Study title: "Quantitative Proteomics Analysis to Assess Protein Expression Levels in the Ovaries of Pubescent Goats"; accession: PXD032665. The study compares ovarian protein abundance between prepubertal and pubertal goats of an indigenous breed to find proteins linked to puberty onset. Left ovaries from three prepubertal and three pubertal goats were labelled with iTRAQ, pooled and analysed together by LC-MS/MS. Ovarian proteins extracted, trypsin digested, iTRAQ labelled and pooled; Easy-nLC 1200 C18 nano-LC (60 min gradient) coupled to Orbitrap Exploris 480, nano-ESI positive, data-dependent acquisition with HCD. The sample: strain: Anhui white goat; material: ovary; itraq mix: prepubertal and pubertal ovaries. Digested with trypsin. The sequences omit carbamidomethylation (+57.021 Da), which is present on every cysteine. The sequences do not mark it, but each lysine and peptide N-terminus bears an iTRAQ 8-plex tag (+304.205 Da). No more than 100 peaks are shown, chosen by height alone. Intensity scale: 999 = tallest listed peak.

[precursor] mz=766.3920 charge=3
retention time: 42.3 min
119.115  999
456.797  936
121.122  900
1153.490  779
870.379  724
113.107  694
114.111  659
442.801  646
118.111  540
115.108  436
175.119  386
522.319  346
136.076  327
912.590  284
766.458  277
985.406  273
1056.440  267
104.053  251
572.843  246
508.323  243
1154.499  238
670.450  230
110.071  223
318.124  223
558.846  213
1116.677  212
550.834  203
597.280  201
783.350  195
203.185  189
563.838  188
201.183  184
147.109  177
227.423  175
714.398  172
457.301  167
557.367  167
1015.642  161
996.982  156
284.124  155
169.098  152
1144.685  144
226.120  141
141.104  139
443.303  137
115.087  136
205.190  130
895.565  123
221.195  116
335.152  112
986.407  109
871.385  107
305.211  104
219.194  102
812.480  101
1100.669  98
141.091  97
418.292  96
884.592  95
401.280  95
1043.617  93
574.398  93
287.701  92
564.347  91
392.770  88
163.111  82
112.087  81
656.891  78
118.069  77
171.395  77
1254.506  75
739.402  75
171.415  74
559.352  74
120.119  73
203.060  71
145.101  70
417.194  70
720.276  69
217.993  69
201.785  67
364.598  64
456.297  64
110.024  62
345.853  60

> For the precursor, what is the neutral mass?
2296.154 Da, the result of (m/z minus 1.00728) times 3.

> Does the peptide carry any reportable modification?
No.

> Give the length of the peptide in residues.
Peptide length = 17 residues.

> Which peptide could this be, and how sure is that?
LRLPQMTPADSGEYVCR, probability 0.99

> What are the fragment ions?
175.119 y(1); 335.152 y(2); 597.280 y(4); 783.350 y(6); 870.379 y(7); 985.406 y(8); 1056.440 y(9); 1153.490 y(10); 418.292 b(1); 574.398 b(2); 287.701 b(2)++; 392.770 b(4)++; 912.590 b(5); 456.797 b(5)++; 1043.617 b(6); 522.319 b(6)++; 1144.685 b(7); 572.843 b(7)++; 656.891 b(9)++; 714.398 b(10)++; 318.124 y(2)-NH3; 417.194 y(3)-NH3; 557.367 b(2)-NH3; 670.450 b(3)-NH3; 895.565 b(5)-NH3; 563.838 b(7)-H2O++; 884.592 a(5); 1015.642 a(6); 1116.677 a(7); 141.104 internal PA-CO; 169.098 internal PA; 226.120 internal PQ; 284.124 internal PAD; 104.053 imm(M); 112.087 imm(R-NH3); 136.076 imm(Y); 305.211 intact tag; 113.107 tag reporter; 114.111 tag reporter; 115.108 tag reporter; 118.111 tag reporter; 119.115 tag reporter; 120.119 tag reporter; 121.122 tag reporter; 457.301 b(5)++ 13C; 871.385 y(7) 13C; 986.407 y(8) 13C; 1154.499 y(10) 13C

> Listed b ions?
b1, b2, b4, b5, b6, b7, b9 and b10.

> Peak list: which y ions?
y1, y2, y4, y6, y7, y8, y9 and y10.

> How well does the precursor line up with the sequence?
Since the calculated m/z is 766.3943, the error works out to -3.0 ppm.